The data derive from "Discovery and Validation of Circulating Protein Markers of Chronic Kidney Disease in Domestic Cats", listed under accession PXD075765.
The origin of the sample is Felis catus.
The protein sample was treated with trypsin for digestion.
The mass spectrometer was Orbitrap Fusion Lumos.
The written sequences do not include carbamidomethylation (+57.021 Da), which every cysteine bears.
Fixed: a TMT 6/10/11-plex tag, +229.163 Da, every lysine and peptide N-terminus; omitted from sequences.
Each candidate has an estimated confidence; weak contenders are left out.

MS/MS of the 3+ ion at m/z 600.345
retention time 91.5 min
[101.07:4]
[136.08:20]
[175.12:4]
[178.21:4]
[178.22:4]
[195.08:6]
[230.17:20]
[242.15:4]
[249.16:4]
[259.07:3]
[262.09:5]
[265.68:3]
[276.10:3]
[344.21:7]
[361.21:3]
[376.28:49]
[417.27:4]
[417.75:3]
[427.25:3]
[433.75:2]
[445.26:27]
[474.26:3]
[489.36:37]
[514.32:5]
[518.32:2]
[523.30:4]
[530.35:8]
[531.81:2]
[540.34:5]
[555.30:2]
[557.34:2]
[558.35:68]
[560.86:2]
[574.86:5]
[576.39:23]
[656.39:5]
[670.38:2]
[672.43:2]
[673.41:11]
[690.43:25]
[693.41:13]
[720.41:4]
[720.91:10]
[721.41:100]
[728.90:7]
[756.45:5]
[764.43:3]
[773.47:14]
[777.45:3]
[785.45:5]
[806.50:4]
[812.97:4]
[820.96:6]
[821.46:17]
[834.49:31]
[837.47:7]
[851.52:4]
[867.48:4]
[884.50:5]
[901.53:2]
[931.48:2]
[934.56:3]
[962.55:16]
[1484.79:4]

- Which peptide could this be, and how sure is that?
  NTLYLQM[+15.9949]NSLK (prob. 0.99)

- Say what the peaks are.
  m/z 376.28: y1
m/z 489.36: y2
m/z 576.39: y3
m/z 690.43: y4
m/z 837.47: y5
m/z 344.21: b1
m/z 445.26: b2
m/z 558.35: b3
m/z 721.41: b4
m/z 834.49: b5
m/z 962.55: b6
m/z 672.43: y4-H2O
m/z 673.41: y4-NH3
m/z 773.47: y5-CH4SO
m/z 901.53: y6-CH4SO
m/z 474.26: y6-H2O^2
m/z 427.25: b2-H2O
m/z 540.34: b3-H2O
m/z 417.27: a2
m/z 530.35: a3
m/z 693.41: a4
m/z 806.50: a5
m/z 934.56: a6
m/z 242.15: int LQ
m/z 262.09: int M[+15.9949]N
m/z 276.10: int QM[+15.9949]
m/z 101.07: immonium Q
m/z 136.08: immonium Y
m/z 230.17: tag ion

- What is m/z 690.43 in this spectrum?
  Ion: y4. m/z: 690.43. Corresponds to the last 4 residues (NSLK), charge 1+.

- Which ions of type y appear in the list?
  y1, y2, y3, y4 and y5.